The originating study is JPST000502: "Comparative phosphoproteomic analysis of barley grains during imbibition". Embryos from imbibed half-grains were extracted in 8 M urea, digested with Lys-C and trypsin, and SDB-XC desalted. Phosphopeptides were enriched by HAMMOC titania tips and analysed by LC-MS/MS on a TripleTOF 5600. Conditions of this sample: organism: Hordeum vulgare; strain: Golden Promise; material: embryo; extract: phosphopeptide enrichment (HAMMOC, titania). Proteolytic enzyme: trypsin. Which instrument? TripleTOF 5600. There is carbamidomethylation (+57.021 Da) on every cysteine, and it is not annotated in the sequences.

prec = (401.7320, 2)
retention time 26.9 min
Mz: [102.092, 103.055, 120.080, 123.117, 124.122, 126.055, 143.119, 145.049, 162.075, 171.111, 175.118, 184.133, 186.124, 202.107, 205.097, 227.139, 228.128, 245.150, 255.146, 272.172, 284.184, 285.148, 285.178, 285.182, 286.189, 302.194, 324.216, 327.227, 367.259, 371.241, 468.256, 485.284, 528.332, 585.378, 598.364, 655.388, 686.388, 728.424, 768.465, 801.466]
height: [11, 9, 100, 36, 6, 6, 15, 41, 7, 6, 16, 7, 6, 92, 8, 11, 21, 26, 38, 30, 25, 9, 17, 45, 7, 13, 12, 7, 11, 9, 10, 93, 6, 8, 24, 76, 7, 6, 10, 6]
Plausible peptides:
#1 FGINVPR, firm, 99%
Modified residues: none
Monoisotopic mass: 801.4497 Da
Matched intensity: 48%
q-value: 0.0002
Stretches of unproven order: none
Identified fragments: y1 (175.118), y2 (272.172), y3 (371.241), y4 (485.284), y5 (598.364), y6 (655.388), b2 (205.097), y2-17 (255.146), y4-17 (468.256), internal GI-28 (143.119), internal GI (171.111), imm. F (120.080)